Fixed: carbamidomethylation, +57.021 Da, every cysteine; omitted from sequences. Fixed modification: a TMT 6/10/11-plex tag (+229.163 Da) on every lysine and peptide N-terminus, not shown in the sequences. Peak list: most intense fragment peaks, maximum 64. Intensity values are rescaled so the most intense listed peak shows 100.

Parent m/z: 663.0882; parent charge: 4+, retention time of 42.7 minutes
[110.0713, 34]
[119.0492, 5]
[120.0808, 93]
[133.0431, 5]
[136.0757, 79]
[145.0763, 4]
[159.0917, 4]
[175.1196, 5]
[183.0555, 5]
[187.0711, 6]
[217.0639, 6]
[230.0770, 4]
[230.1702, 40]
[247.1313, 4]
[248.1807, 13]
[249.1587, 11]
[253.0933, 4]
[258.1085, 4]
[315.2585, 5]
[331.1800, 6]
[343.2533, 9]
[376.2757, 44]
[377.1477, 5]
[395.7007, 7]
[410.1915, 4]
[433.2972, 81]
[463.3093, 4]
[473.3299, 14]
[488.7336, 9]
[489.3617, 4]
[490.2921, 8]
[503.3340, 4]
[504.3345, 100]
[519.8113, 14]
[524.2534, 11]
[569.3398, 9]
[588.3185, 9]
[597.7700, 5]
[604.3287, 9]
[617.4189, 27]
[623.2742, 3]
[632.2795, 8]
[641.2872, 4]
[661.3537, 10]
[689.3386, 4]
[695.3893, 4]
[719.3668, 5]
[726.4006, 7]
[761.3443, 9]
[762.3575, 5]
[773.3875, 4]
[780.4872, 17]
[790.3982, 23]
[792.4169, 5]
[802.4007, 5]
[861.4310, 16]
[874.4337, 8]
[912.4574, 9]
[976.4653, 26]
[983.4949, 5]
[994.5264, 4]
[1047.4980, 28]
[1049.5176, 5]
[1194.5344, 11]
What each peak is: y1 (376.2757) | y2 (433.2972) | y3 (504.3345) | y4 (617.4189) | y5 (780.4872) | b1 (343.2533) | b2 (490.2921) | b3 (604.3287) | b4 (661.3537) | b5 (790.3982) | b6 (861.4310) | b7 (976.4653) | b8 (1047.4980) | b9 (1194.5344) | b5-CH4SO (726.4006) | b7-CH4SO (912.4574) | b8-CH4SO (983.4949) | a1 (315.2585) | int(GE) (187.0711) | int(DGG) (230.0770) | int(GEA) (258.1085) | int(DGGF) (377.1477) | imm F (120.0808) | imm Y (136.0757) | cleaved tag (230.1702)
Leading candidate: IM(+15.99)NGEADAM(+15.99)SLDGGFVYIAGK
Probability correct: 99%
Precursor mass error: +0.2 ppm | Share of listed intensity explained: 71% | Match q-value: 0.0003 | Species: Homo sapiens | Observed mass: 2648.324 Da

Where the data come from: Species of origin: Homo sapiens. The sample: material: vitreous humor. Digested with trypsin. Instrument = Orbitrap Exploris 480; fragmentation = HCD.